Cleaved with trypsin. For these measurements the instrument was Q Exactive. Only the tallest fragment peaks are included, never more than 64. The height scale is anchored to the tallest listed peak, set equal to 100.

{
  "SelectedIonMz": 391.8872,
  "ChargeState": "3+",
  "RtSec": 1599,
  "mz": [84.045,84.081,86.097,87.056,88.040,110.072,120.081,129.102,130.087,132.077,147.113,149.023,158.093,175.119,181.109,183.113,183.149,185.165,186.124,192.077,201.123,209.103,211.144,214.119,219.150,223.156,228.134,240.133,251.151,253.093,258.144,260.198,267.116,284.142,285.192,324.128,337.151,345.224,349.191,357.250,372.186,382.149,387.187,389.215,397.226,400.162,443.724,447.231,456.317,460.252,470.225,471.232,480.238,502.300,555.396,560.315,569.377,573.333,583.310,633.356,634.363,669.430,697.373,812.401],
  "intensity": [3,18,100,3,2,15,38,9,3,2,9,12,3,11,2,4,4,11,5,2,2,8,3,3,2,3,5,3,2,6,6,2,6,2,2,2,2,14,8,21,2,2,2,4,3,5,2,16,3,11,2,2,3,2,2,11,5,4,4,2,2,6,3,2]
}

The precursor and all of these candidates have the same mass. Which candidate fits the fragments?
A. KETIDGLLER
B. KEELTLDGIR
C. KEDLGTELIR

KEELTLDGIR, choice B.

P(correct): 0.99
Ion assignments: 175.119 -> y1; 345.224 -> y3; 460.252 -> y4; 573.333 -> y5; 258.144 -> b2; 387.187 -> b3; 443.724 -> b8++; 158.093 -> y1-NH3; 240.133 -> b2-H2O; 583.310 -> b5-H2O; 697.373 -> b6-NH3; 349.191 -> b6-NH3++; 812.401 -> b7-NH3; 84.045 -> Imm-E-H2O; 84.081 -> Imm-K-NH3; 86.097 -> Imm-L/I; 88.040 -> Imm-D